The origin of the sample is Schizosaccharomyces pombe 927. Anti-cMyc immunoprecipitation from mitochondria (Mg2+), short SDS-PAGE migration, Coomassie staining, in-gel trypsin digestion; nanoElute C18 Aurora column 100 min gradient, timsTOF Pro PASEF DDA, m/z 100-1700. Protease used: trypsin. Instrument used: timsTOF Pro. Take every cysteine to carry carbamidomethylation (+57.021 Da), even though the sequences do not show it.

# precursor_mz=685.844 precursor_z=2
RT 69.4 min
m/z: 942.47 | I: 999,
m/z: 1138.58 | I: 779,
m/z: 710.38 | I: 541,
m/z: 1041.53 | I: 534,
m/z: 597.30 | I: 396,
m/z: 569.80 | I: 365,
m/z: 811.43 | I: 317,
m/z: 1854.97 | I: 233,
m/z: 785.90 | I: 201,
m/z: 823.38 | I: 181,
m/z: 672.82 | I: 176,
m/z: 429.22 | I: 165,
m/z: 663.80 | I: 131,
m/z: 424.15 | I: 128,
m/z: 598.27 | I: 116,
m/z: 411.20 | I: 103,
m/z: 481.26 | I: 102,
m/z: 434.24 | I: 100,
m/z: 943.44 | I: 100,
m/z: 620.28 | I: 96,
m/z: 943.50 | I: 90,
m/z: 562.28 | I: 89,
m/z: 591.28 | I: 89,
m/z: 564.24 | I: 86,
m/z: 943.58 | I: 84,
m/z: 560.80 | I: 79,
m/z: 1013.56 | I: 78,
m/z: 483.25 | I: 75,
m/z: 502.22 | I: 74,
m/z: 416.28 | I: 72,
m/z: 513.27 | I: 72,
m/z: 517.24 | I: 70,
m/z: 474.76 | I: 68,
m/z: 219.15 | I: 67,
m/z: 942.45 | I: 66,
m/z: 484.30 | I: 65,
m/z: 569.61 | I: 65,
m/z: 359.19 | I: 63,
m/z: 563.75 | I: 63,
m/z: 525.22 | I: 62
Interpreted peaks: 434.24 = y4 | 597.30 = y5 | 710.38 = y6 | 811.43 = y7 | 942.47 = y8 | 1041.53 = y9 | 1138.58 = y10 | 569.80 = y10^2 | 429.22 = b4 | 560.80 = y10-H2O^2 | 411.20 = b4-H2O
Suggested sequence: TMPVMTIYTASR
Estimated confidence: 99%
Not ruled out: none in contention
Modifications: none
Molecular formula: C59H99N15O18S2
Monoisotopic mass: 1369.6734 Da
Intensity explained: 60%
Protein: Lanosterol 14-alpha demethylase erg11 (erg11, Q09736)
Residues: 174-185
Organism: Schizosaccharomyces pombe
Observed mass: 1369.673 Da